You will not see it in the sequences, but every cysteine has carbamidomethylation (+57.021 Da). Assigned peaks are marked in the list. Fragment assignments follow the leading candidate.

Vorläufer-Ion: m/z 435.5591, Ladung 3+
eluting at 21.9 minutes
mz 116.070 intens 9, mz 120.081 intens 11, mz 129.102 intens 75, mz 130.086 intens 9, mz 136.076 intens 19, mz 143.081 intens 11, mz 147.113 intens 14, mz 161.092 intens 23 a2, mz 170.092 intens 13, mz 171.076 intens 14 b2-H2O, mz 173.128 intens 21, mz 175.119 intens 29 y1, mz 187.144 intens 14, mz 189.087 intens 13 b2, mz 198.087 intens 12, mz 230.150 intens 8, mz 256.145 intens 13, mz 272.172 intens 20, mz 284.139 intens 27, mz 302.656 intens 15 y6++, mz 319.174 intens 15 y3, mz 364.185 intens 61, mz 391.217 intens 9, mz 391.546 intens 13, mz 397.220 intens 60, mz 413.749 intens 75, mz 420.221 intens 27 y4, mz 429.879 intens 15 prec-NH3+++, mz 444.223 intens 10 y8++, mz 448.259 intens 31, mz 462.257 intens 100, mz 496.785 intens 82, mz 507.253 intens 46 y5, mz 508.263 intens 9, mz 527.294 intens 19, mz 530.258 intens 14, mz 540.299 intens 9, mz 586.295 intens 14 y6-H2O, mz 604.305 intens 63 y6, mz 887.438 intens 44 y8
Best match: TSTKPWPSTSGR
Reliability: firm, 99%
Lower-ranked matches: n/a
Modifications: none
Chemical formula: C56H89N17O19
Calculated mass: 1303.6521 Da
Mass error: +2.6 ppm
Backbone bonds with an ion: 7 of 11
Order not shown by the fragments: T1-S2, T3-K4, P5-W6, S10-G11

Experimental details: The origin of the sample is Cricetulus griseus. A non-antibody-producing CHO-K1GS cell line was grown in shake flasks to compare the proteome of exponential and stationary growth phases. Cells were harvested at 96 h (exponential, n = 4 flasks) and at 168 h (stationary, n = 4 flasks) after seeding. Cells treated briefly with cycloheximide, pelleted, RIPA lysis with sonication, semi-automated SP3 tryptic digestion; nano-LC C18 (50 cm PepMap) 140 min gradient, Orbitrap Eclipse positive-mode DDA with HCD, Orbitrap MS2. Experimental condition: strain: CHO-K1GS (non-antibody producing); material: cell pellet; medium: CD FortiCHO with 4 mM L-glutamine; treatment: cycloheximide before harvest; dose: 100 µg/ml for 5 min; time: 96 h (exponential phase). Protein digestion was performed with trypsin. Instrument: Orbitrap Eclipse, HCD.